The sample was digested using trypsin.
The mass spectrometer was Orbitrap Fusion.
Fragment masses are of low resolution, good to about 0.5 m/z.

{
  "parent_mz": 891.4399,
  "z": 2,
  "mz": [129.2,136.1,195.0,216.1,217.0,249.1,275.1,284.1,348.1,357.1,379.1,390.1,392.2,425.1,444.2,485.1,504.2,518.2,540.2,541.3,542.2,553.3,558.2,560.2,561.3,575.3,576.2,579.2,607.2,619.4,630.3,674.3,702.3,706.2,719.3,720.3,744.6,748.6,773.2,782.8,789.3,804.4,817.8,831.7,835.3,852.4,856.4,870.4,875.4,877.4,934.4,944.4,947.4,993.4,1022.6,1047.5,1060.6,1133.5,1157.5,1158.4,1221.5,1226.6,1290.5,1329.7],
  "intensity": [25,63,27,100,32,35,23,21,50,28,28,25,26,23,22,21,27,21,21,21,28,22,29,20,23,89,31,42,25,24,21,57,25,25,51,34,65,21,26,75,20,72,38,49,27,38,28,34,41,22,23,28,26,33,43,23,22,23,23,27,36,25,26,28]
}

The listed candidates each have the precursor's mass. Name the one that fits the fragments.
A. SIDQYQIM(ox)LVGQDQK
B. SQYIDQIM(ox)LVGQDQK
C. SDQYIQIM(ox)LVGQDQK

Candidate B. b and y ions matched to peaks: 9 for A, 12 for B and 8 for C.

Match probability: 99%
Fragment matches: 136.1 imm Y, 216.1 b2, 275.1 y2, 379.1 b3, 390.1 y3, 518.2 y4, 558.2 y5-NH3, 575.3 y5, 576.2 y5 isotope, 607.2 b5, 674.3 y6, 702.3 y12 2+, 934.4 y8, 1047.5 y9, 1157.5 y10-H2O, 1290.5 y11